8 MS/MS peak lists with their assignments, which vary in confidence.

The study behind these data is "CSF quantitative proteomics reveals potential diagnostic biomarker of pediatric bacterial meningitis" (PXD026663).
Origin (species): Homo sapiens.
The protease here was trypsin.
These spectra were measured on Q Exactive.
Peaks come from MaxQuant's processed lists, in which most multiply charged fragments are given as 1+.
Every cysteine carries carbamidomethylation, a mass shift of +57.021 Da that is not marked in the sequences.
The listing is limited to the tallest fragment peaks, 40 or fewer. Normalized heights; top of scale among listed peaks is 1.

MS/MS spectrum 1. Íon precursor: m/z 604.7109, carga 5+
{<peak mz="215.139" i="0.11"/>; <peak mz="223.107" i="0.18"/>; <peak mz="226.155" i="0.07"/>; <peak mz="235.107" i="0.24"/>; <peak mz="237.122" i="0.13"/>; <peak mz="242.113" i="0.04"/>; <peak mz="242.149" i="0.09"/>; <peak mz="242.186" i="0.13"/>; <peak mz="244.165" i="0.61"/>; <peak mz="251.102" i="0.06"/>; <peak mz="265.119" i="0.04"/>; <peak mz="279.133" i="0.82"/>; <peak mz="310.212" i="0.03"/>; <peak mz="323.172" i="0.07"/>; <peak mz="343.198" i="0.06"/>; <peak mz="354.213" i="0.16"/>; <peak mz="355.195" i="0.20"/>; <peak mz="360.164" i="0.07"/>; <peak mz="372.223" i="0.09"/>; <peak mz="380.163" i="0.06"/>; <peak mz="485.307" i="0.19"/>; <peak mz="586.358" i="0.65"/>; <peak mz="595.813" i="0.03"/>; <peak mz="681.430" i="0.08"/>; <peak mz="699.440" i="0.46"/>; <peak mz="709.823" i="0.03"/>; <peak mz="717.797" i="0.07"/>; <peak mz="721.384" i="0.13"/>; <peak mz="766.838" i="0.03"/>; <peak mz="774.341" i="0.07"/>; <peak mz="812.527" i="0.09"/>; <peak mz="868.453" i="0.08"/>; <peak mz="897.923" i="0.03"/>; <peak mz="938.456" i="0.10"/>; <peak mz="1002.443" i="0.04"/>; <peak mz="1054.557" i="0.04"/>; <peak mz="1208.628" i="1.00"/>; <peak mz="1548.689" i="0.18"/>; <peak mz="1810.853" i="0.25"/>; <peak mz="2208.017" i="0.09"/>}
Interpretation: FSYSSGHVHLSSENKFQNSAILTIQPK [strong, 90%]
Elemental formula: C135H207N37O42
Ion assignments: 215.14 = int. LT, 223.11 = int. SY-CO, 226.16 = y2-H2O, 235.11 = b2, 242.15 = int. IQ, 244.17 = y2, 251.10 = int. SY, 343.20 = int. TIQ, 354.21 = y3-H2O, 355.20 = y3-NH3, 372.22 = y3, 380.16 = b3-H2O, 485.31 = y4, 586.36 = y5, 681.43 = y6-H2O, 699.44 = y6, 709.82 = b13^2+, 766.84 = b14^2+, 812.53 = y7, 1002.44 = b9, 2208.02 = b20

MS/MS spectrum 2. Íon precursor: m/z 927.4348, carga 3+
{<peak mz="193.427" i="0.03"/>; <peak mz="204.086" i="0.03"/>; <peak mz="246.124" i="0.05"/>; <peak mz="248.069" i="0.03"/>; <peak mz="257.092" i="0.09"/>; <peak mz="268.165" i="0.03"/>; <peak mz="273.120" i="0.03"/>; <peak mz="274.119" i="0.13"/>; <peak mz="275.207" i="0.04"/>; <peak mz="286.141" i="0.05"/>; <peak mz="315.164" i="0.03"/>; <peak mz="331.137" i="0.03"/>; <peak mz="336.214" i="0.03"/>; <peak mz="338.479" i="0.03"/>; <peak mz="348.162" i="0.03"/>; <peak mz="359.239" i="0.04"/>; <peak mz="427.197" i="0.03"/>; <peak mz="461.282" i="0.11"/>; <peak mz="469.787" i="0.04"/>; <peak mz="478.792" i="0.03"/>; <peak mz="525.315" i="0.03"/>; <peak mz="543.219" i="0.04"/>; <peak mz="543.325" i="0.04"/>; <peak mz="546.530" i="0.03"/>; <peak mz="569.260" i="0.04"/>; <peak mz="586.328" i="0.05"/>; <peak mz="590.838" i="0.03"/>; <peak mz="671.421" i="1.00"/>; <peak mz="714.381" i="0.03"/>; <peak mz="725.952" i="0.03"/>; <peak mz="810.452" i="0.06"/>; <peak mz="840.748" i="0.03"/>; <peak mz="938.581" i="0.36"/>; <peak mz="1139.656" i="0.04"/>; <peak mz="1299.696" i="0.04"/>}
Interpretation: WSGQTAICDNGAGYCSNPGIPIGTRK [strong, 90%]
Elemental formula: C117H182N36O39S2
Ion assignments: 246.12 = a2, 248.07 = int. CS, 268.17 = int. PGI, 273.12 = int. SGQ, 274.12 = b2, 336.21 = y6^2+, 461.28 = y4, 525.32 = int. PIGTR, 543.22 = b5-NH3, 671.42 = y6, 938.58 = y9, 1139.66 = y11, 1299.70 = y12

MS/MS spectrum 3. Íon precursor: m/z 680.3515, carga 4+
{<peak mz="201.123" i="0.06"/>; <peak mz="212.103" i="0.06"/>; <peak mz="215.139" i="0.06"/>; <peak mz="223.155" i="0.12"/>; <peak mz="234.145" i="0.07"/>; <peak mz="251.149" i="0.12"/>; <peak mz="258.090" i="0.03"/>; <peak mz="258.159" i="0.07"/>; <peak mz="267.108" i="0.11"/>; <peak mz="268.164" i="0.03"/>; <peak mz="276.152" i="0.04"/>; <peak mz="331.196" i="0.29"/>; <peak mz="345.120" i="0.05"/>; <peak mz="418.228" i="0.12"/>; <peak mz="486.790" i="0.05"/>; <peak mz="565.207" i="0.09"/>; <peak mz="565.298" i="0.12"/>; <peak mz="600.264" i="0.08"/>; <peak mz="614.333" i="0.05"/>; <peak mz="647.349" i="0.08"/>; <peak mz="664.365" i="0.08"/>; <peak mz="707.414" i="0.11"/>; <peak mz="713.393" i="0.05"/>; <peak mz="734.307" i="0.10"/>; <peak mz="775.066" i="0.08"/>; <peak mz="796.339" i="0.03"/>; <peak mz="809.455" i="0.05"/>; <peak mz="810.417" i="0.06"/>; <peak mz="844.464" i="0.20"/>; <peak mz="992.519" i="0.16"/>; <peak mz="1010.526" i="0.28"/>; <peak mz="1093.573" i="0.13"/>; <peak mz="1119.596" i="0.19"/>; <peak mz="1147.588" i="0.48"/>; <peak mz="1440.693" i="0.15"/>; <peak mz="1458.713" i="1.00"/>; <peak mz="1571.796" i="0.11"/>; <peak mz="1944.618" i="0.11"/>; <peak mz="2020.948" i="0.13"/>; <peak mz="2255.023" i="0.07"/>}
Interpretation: GPLEHLYSLHIPNCDKHGLYNLK [strong, 90%]
Elemental formula: C123H188N34O34S
Ion assignments: 201.12 = int. SL, 212.10 = int. PN, 223.16 = int. HL-CO, 251.15 = int. HL, 267.11 = int. EH, 268.16 = b3, 486.79 = y8^2+, 565.30 = b10-H2O^2+, 647.35 = b6, 707.41 = y6, 810.42 = b7, 844.46 = y7, 992.52 = b9-H2O, 1010.53 = b9, 1119.60 = a10, 1147.59 = b10, 1440.69 = y12-H2O, 1458.71 = y12, 1571.80 = y13

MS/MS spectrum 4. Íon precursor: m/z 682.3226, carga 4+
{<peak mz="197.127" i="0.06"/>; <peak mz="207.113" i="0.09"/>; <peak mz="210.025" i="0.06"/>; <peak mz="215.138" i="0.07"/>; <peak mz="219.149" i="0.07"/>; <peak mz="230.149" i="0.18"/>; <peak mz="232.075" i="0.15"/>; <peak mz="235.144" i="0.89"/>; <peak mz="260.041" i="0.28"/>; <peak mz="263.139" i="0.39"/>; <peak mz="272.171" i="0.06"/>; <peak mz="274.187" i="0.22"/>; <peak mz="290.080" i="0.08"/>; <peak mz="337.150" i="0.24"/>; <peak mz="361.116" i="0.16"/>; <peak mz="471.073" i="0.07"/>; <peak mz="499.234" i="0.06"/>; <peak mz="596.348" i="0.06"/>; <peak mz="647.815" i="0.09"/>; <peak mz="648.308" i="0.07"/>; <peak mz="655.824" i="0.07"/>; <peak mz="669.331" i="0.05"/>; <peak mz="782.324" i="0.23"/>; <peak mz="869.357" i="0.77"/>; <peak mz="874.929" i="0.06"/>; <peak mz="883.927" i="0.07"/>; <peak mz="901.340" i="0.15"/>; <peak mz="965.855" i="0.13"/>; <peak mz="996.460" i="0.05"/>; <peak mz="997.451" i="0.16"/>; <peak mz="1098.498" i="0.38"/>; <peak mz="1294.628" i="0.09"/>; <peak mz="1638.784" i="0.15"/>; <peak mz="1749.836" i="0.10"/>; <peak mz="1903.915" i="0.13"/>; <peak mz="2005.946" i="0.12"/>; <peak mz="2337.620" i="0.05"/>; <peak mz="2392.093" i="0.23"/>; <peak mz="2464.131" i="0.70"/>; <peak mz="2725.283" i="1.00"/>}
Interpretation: VYACEVTHQGLSSPVTKSFNRGEC [strong, 90%]
Elemental formula: C115H180N34O39S2
Ion assignments: 197.13 = int. PV, 230.15 = int. TK, 232.08 = int. AC, 235.14 = a2, 263.14 = b2, 290.08 = y2-H2O, 361.12 = int. ACE, 499.23 = y8^2+, 647.82 = y11^2+, 782.32 = y6, 869.36 = y7, 874.93 = y16-H2O^2+, 883.93 = y16^2+, 997.45 = y8, 1098.50 = y9, 1294.63 = y11, 1638.78 = y15, 1749.84 = y16-NH3, 1903.92 = y17, 2464.13 = y22

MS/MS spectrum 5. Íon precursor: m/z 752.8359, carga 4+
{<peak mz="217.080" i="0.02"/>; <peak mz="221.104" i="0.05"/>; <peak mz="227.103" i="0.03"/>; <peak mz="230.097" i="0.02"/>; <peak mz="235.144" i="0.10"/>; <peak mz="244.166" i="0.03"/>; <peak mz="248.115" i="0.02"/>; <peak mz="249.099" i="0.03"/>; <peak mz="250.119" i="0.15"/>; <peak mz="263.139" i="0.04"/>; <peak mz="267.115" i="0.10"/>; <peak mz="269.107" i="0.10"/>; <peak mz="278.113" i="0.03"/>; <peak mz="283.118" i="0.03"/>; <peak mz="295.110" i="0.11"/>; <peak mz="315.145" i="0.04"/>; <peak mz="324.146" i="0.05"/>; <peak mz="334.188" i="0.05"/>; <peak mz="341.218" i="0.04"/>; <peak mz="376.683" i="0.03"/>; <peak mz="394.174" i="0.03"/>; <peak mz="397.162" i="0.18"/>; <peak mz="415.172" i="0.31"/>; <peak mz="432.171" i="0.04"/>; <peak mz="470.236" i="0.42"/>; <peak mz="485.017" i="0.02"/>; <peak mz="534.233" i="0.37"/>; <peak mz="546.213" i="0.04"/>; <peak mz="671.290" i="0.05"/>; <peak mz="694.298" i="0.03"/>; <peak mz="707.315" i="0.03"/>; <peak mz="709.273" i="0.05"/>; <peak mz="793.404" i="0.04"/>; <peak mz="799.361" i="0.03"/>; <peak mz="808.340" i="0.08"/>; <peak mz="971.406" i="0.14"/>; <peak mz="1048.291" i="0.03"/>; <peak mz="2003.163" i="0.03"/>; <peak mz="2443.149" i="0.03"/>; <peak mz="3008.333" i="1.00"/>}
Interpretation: NYHMYVYPVHWQFSELDQHPM[Oxidation]DR [strong, 90%]
Elemental formula: C137H186N36O38S2
Ion assignments: 250.12 = a2, 278.11 = b2, 334.19 = int. PVH, 397.16 = b3-H2O, 415.17 = b3, 432.17 = int. YHM, 470.24 = y4-CH4SO, 534.23 = y4, 546.21 = b4, 671.29 = y5, 709.27 = b5, 808.34 = b6, 971.41 = b7, 3008.33 = precursor

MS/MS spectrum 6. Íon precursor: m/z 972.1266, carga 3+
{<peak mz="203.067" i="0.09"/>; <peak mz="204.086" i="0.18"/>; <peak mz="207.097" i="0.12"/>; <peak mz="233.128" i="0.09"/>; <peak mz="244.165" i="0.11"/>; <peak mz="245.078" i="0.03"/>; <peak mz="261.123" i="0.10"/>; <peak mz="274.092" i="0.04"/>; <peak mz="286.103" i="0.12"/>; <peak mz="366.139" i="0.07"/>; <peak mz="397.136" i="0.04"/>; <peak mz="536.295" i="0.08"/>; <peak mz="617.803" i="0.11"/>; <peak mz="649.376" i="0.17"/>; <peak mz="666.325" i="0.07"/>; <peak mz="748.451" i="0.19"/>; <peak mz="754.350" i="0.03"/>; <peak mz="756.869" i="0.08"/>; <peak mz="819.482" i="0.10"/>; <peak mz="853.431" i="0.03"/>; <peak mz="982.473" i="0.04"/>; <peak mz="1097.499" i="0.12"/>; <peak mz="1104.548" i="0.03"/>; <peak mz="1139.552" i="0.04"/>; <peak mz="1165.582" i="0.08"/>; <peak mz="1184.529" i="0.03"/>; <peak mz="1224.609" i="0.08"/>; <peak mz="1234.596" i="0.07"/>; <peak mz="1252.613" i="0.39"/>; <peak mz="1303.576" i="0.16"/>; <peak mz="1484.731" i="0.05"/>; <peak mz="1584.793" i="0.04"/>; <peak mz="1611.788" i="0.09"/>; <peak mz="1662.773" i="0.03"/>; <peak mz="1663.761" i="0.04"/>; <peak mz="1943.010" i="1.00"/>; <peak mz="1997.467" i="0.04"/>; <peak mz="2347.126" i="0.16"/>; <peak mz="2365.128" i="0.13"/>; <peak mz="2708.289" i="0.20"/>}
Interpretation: ERHIIVACEGSPYVPVHFDASVEDST [strong, 90%]
Elemental formula: C127H192N34O43S
Ion assignments: 203.07 = int. DS, 207.10 = y2, 233.13 = int. PY-CO, 245.08 = int. ED, 261.12 = int. PY, 536.30 = b4, 617.80 = b11-H2O^2+, 649.38 = b5, 666.33 = b12-H2O^2+, 748.45 = b6, 756.87 = b13^2+, 819.48 = b7, 1139.55 = b20^2+, 1165.58 = b10, 1224.61 = a11, 1234.60 = b11-H2O, 1252.61 = b11, 1303.58 = y12, 1611.79 = b14, 1662.77 = y15, 2347.13 = b21-H2O, 2365.13 = b21, 2708.29 = b24

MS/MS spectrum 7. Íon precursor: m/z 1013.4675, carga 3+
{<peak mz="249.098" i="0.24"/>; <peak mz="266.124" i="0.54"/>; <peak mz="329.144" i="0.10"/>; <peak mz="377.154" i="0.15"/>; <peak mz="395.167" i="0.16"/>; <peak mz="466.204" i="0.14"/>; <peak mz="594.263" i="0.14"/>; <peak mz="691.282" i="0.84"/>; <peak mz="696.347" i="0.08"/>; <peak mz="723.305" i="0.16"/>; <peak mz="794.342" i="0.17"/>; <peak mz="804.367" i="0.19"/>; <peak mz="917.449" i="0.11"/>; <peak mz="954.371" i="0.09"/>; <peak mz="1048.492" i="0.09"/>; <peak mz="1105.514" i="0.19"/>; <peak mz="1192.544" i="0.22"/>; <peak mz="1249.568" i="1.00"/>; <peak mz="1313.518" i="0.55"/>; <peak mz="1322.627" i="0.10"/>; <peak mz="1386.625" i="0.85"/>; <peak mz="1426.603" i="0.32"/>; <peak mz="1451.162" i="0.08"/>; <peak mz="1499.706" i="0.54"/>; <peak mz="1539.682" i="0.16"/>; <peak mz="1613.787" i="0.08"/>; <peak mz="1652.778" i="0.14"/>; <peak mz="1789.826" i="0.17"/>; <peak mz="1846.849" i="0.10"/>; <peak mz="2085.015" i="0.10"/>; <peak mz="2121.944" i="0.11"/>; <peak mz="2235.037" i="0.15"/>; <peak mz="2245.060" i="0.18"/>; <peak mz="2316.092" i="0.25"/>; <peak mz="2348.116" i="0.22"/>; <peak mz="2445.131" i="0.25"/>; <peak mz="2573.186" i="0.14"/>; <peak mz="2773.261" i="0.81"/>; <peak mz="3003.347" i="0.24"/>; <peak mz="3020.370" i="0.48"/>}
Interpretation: HQEAQEACSSQGLILHGSGMLLPCGSDR [very strong, 99%]
Elemental formula: C123H200N40O44S3
Ion assignments: 249.10 = b2-NH3, 266.12 = b2, 329.14 = int. QEA, 377.15 = b3-H2O, 395.17 = b3, 466.20 = b4, 594.26 = b5, 691.28 = y6, 723.31 = b6, 794.34 = b7, 804.37 = y7, 917.45 = y8, 954.37 = b8, 1048.49 = y9, 1105.51 = y10, 1192.54 = y11, 1249.57 = y12, 1313.52 = b12, 1322.63 = y25^2+, 1386.63 = y13, 1426.60 = b13, 1451.16 = y27^2+, 1499.71 = y14, 1539.68 = b14, 1652.78 = b15, 1789.83 = b16, 1846.85 = b17, 2085.02 = y20, 2121.94 = b20, 2235.04 = b21, 2245.06 = y21, 2316.09 = y22, 2348.12 = b22, 2573.19 = y24, 2773.26 = y26

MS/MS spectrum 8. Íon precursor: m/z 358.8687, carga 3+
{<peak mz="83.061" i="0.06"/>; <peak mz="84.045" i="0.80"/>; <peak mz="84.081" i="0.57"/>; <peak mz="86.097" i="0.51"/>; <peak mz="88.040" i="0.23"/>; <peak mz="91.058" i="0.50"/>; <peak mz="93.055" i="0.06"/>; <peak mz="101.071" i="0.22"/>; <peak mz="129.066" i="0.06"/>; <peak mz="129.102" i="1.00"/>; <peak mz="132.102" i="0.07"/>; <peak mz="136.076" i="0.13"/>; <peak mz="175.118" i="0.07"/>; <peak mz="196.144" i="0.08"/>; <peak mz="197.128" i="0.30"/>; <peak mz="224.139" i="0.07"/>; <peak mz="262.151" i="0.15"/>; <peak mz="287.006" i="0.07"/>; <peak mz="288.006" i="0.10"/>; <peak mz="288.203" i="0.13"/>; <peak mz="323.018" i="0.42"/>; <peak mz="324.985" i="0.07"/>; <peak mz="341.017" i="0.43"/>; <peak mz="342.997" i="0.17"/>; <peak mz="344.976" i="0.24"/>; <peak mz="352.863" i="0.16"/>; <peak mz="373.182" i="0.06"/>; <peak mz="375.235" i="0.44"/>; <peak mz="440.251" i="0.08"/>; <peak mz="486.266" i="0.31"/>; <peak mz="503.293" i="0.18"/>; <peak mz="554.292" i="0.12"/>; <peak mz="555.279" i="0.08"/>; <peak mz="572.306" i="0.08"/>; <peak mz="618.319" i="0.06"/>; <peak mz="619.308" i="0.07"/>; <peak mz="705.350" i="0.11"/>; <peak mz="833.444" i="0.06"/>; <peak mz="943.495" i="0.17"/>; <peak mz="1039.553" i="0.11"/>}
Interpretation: unassigned